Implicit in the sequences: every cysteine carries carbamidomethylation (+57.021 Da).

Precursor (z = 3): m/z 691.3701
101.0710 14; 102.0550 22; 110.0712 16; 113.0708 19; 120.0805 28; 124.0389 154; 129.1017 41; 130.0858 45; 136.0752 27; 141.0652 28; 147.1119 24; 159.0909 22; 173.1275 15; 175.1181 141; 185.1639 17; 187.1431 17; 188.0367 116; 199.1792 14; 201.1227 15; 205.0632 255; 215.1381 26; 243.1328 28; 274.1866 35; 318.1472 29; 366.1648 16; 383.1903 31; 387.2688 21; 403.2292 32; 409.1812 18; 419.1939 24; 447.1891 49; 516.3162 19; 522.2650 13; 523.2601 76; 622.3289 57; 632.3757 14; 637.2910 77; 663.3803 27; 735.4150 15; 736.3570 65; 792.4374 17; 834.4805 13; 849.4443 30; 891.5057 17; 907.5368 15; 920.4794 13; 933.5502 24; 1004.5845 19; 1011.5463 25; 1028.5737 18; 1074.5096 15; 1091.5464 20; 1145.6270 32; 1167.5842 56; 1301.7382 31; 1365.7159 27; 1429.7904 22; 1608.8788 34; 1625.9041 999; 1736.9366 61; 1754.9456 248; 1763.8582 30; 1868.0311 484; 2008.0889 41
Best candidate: FVAICHPLHYAKIM[Oxidation]SLR, probability 90%
Molecular formula: C95H150N26O22S2
Mass error: +1.2 ppm
Share of listed intensity explained: 15%
From protein: Olfactory receptor 1M1 (OR1M1, Q8NGA1)
Location: 123-139
Organism: Homo sapiens
Peak assignments: immonium H 110.0712; immonium F 120.0805; immonium Y 136.0752; y1 175.1181; y4 522.2650; y7 834.4805; b14^2 849.4443; b8-H2O 920.4794; y8-CH4SO 933.5502; y14-H2O 1736.9366; y14 1754.9456

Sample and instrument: The biological source of the sample is Homo sapiens. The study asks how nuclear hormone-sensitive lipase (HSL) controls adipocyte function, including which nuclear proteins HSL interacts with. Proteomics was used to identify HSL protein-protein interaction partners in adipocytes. Cleavage enzyme: trypsin. Mass spectrometer: Q Exactive. Processing: isotope clusters collapsed and converted to charge 1; other peaks left as measured.